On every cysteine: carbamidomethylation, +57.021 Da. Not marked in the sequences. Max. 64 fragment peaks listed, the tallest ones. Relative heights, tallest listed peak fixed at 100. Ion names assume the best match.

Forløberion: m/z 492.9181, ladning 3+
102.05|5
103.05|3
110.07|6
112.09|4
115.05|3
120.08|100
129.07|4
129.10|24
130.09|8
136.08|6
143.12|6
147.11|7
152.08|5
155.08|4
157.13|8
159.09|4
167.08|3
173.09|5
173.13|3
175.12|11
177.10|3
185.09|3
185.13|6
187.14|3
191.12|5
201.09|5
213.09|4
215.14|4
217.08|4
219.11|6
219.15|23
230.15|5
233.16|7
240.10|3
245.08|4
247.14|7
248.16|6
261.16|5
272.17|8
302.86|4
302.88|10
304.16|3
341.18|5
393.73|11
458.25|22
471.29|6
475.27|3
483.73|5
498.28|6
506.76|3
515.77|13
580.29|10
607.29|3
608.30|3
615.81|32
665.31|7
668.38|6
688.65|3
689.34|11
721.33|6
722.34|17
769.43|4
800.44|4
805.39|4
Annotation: y1 +R 175.12, y2 +P 272.17, y7++ 393.73, y8++ +E 458.25, y9++ +N(deam) 515.77, y10++ +E 580.29, y11++ +A 615.81, y12++ +F 689.34, b2 +VF 247.14, y4-NH3 498.28, y6-NH3 668.38, y7-NH3 769.43, y9-H2O++ 506.76, y11-NH3++ 607.29, a2 219.15, int(AE-CO) 173.09, int(FA-CO) 191.12, int(AE) 201.09, int(EN(deam)-CO) 217.08, int(FA) 219.11, int(EN(deam)) 245.08, imm. E 102.05, imm. R-NH3 112.09, imm. F 120.08
Best candidate: VFAEN(deam)ETGLSRPR (99%)
Chemical formula: C63H101N19O22
Calculated monoisotopic mass: 1475.7369 Da
Mass error: -3.0 ppm
Share of listed intensity explained: 58%
Bonds covered: 8 of 12
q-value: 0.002
Source protein: Titin (Ttn, A2ASS6)
Position in protein: 32294-32306
Residues the ladder does not order: T7-R11

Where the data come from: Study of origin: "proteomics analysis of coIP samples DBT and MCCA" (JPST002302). The biological material was derived from Mus musculus. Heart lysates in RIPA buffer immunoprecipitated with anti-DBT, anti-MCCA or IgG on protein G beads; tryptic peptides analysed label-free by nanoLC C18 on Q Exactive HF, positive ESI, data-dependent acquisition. Experimental condition: genotype: wild type; treatment: IgG control pull-down. Peptides were produced with trypsin as the protease. Fragmentation technique: HCD.